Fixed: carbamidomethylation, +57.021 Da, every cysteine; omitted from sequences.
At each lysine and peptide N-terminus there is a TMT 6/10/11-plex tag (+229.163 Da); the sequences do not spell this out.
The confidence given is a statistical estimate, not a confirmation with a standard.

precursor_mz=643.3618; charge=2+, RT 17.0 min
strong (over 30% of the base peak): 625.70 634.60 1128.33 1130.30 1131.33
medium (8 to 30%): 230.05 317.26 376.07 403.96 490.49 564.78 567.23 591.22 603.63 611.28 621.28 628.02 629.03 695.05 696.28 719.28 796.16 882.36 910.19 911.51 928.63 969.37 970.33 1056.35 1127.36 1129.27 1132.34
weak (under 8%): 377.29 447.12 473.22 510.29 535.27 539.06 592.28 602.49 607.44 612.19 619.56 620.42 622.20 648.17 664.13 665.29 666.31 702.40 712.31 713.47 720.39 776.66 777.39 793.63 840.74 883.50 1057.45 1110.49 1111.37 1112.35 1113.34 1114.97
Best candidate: SSYQTNK 99%
Mods: only the fixed ones | Formula: C50[13C]8H94N12[15N]2O18 | Mass error: +0.8 ppm | Matched intensity: 38% | Bonds covered: 6 of 6 | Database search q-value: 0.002 | Organism: Mus musculus | Measured neutral mass: 1284.709 Da | Termini: one end was not made by the enzyme | Order not shown by the fragments: none
Assigned peaks:
mz,ion
591.22,y3
719.28,y4
882.36,y5
969.37,y6
317.26,b1
403.96,b2
567.23,b3
695.05,b4
796.16,b5
910.19,b6
473.22,y2-NH3
702.40,y4-NH3
539.06,a3
376.07,y1 or a2
634.60,parent-H2O 2+
592.28,y3 13C
720.39,y4 13C
883.50,y5 13C
970.33,y6 13C

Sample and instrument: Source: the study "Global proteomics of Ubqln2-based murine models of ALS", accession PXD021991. The study's record names Homo sapiens and Mus musculus. Conditions of this sample: material: hippocampus; tmt channels: Ubqln2 knockout and wild type littermates mixed; method: TMT10-plex SPS-MS3, Orbitrap Fusion; fraction: 6. The digest was prepared with trypsin. Tandem mass spectra were obtained by CID. The fragment scans are low resolution (about ±0.5 m/z).